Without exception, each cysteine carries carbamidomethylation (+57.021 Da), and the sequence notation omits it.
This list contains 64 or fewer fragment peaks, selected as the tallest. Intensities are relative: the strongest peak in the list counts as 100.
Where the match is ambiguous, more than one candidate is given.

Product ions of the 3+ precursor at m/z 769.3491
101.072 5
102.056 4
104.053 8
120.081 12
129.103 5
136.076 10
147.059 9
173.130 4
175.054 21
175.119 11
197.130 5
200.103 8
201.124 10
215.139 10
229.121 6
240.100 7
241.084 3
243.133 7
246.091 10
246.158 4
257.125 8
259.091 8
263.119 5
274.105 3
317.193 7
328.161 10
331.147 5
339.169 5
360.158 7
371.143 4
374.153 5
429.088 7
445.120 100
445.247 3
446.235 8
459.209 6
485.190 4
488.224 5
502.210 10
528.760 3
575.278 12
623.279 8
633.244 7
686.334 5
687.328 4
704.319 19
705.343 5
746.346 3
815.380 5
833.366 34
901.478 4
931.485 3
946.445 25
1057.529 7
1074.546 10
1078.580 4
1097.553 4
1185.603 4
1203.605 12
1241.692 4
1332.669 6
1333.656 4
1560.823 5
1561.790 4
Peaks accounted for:
- y(1)+, 175.12
- y(2)+, 246.16
- y(3)+, 317.19
- y(4)+, 446.24
- y(5)+, 575.28
- y(6)+, 704.32
- y(7)+, 833.37
- y(8)+, 946.45
- b(1)+, 175.05
- b(2)+, 246.09
- b(3)+, 374.15
- b(4)+, 502.21
- b(5)+, 633.24
- b(6)+, 746.35
- y(9)-H2O++, 528.76
- b(4)-NH3+, 485.19
- a(1)+, 147.06
- internal AQQ, 328.16
- internal MLD, 360.16
- immonium Q, 101.07
- immonium E, 102.06
- immonium M, 104.05
Call: [Carbamyl]-MAQQMLDLEEQLEEEEAAR, probability 0.90
Modified residues: carbamylation on the N-terminus | Formula: C93H152N26O38S2 | Monoisotopic mass: 2305.0202 Da | Error: +2.3 ppm | Backbone bonds with an ion: 14 of 18 | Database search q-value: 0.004 | Source protein: Myosin-11 (MYH11, P35749) | Protein's organism: Homo sapiens | Observed mass: 2305.025 Da | Residues the ladder does not order: D7-Q11

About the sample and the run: Species: Homo sapiens. Conditions of this sample: material: umbilical artery; treatment: native (not decellularized). Digest: trypsin. The fragmentation method was HCD, and the measurements were made on LTQ.